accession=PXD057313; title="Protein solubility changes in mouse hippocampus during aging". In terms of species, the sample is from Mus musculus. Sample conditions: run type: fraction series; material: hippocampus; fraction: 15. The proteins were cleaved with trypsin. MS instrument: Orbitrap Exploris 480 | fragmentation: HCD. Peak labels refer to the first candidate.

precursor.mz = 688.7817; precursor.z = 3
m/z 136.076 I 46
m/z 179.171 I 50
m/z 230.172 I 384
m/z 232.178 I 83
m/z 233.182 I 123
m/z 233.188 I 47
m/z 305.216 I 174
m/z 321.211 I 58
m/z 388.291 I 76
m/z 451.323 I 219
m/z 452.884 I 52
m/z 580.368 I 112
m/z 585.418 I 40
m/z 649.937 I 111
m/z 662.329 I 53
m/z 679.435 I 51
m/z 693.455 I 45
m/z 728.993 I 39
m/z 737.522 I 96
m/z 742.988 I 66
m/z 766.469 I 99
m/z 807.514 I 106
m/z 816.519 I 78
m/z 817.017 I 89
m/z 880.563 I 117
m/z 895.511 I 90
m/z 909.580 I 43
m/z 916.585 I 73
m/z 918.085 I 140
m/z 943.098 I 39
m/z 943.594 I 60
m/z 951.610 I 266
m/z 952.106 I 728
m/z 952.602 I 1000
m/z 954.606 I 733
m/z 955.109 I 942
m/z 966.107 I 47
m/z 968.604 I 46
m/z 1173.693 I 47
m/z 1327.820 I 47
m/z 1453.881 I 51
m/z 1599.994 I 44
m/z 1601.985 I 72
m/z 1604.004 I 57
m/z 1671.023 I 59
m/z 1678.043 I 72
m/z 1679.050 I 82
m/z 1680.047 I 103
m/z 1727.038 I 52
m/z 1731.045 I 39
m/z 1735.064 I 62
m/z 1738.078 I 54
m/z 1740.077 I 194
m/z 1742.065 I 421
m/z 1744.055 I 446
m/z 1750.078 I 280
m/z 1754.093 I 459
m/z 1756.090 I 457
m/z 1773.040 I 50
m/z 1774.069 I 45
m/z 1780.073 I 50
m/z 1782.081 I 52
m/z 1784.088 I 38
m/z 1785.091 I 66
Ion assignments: tag ion = 305.216 | y1 = 451.323 | y2 = 580.368 | b2²⁺ = 585.418 | b3²⁺ = 649.937 | y3 = 679.435 | b4²⁺ = 693.455 | b1 = 737.522 | b5²⁺ = 742.988 | y4 = 766.469 | b6²⁺ = 807.514 | y5 = 895.511 | y6 = 1327.820
Shortlist:
1. (tmtpro)-K(tmtpro)K(tmtpro)ESVEK(tmtpro), probability 90%
Mods: a TMTpro tag on the N-terminus, a TMTpro tag on K1, a TMTpro tag on K2 and a TMTpro tag on K7
Elemental formula: C68[13C]28H166N14[15N]8O25
Mass error: +6.6 ppm
Share of listed intensity explained: 13%
Protein: Microtubule-associated protein 1B (Map1b, P14873)
Location: 2288-2294
Neutral mass: 2063.323 Da
Residues the ladder does not order: none